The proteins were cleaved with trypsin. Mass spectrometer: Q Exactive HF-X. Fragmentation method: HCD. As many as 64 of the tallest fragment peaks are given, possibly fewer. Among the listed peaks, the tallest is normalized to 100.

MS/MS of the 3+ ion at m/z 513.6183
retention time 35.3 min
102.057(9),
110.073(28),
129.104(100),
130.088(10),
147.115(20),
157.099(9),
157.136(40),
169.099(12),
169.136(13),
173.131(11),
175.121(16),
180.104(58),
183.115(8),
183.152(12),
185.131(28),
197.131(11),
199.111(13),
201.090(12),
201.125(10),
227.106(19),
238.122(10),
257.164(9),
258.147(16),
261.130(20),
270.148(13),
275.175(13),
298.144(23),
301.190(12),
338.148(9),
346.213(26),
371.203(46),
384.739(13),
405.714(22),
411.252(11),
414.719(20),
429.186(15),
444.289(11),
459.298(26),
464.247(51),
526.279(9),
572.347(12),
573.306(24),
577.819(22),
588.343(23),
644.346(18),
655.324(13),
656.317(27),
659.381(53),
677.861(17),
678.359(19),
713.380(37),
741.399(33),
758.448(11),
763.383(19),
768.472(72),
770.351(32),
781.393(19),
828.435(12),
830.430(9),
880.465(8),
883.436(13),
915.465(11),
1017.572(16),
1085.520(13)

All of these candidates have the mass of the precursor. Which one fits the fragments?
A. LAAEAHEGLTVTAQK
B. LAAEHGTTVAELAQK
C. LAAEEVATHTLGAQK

Choice B, LAAEHGTTVAELAQK.

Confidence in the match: high, 99%
Annotated peaks: 102.057: immonium E | 110.073: immonium H | 129.104: y(1)-H2O | 130.088: y(1)-NH3 | 147.115: y(1) | 157.136: a(2) | 185.131: b(2) | 257.164: y(2)-H2O | 258.147: y(2)-NH3 | 275.175: y(2) | 338.148: int. AEH | 346.213: y(3) | 459.298: y(4) | 577.819: y(11)²⁺ | 588.343: y(5) | 659.381: y(6) | 677.861: y(13)²⁺ | 678.359: y(13)²⁺ isotope | 713.380: y(14)²⁺ | 758.448: y(7) | 763.383: b(8)-H2O | 781.393: b(8) | 880.465: b(9) | 1017.572: y(10)